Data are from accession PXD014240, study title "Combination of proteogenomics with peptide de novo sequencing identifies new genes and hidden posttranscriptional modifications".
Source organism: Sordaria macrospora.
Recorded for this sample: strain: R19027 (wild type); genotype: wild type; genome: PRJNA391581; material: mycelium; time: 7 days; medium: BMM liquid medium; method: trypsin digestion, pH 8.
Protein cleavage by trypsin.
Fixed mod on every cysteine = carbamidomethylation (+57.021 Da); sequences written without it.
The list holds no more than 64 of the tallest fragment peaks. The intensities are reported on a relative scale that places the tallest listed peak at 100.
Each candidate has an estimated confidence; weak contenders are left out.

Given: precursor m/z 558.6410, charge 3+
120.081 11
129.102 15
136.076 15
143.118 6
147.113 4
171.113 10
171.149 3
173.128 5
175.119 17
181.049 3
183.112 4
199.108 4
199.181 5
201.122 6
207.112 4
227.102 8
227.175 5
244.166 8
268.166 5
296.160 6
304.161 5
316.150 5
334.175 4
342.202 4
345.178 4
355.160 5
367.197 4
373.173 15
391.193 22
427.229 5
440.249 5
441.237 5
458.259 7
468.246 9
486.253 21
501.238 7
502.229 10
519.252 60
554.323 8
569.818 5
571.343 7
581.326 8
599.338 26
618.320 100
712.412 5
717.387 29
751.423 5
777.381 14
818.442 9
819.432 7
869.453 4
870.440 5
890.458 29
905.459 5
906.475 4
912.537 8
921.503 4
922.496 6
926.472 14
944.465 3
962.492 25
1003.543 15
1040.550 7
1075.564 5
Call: LGSDLLLGSTVVQSER
P(correct): 0.99
Modified residues: none; Monoisotopic mass: 1672.8996 Da; Error: +1.0 ppm; Backbone bonds with an ion: 13 of 15; Source protein: Amine oxidase domain-containing protein (SMACR_05649, A0A8S8ZDI6); Species: Sordaria macrospora
What each peak is: {"y1+ +R": 175.12, "y2+ +E": 304.16, "y3+ +S": 391.19, "y4+ +Q": 519.25, "y5+ +V": 618.32, "y6+ +V": 717.39, "y7+ +T": 818.44, "y8+ +S": 905.46, "y9+ +G": 962.49, "y10+ +L": 1075.56, "b2+ +LG": 171.11, "b4+ +SD": 373.17, "b5+ +L": 486.25, "b6+ +L": 599.34, "b7+ +L": 712.41, "y4-H2O+": 501.24, "y4-NH3+": 502.23, "y9-H2O+": 944.47, "b4-H2O+": 355.16, "b5-H2O+": 468.25, "b6-H2O+": 581.33, "b8-H2O+": 751.42, "a2+": 143.12, "a4+": 345.18, "a5+": 458.26, "a6+": 571.34, "internal TV-CO": 173.13, "internal TV-H2O": 183.11, "internal LL-CO": 199.18, "internal TV": 201.12, "internal LL": 227.18, "internal SDL": 316.15, "internal DLL": 342.20}